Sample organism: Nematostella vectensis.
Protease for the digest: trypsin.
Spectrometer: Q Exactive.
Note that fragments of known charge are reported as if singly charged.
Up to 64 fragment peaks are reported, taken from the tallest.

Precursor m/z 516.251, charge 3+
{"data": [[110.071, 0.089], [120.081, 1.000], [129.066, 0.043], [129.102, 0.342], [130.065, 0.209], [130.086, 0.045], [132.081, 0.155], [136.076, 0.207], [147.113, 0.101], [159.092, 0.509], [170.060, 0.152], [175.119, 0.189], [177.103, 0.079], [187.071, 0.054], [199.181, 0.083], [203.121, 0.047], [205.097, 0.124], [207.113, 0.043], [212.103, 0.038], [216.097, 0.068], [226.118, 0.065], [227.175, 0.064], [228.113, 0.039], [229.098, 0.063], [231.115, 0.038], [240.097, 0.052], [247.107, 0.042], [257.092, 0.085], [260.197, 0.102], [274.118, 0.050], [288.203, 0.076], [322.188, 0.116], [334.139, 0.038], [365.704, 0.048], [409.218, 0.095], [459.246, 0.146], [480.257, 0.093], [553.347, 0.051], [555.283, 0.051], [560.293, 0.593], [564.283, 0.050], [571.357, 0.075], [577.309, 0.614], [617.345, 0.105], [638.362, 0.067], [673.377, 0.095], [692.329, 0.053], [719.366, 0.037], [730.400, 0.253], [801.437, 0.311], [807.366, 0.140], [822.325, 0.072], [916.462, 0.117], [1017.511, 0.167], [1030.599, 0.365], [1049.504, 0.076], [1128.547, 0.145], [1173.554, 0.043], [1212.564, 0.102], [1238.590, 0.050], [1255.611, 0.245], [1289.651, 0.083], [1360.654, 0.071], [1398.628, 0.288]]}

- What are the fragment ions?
  immonium H = 110.071, immonium F = 120.081, internal-AG = 129.066, immonium W = 159.092, y1+ = 175.119, internal-DA = 187.071, internal-SQ = 216.097, b2+ = 274.118, y2+ = 322.188, y6++ = 365.704, internal-GITH = 409.218, y3+ = 459.246, y4+ = 560.293, y10-H2O++ = 564.283, y5+ = 673.377, y6+ = 730.400, y7+ = 801.437, y8+ = 916.462, y9+ = 1017.511, y10-NH3+ = 1128.547, y11-H2O+ = 1255.611, y12+ = 1360.654

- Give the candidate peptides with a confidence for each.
  WSQQTDAGITHFR, 99%

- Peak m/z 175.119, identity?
  The ion y1+ gives the peak at m/z 175.119; it corresponds to the last residue (R), charge 1+.

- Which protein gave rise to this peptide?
  MPN domain-containing protein (NEMVEDRAFT_v1g185061, A7S335), residues 1281 to 1293.

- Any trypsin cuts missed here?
  No missed sites.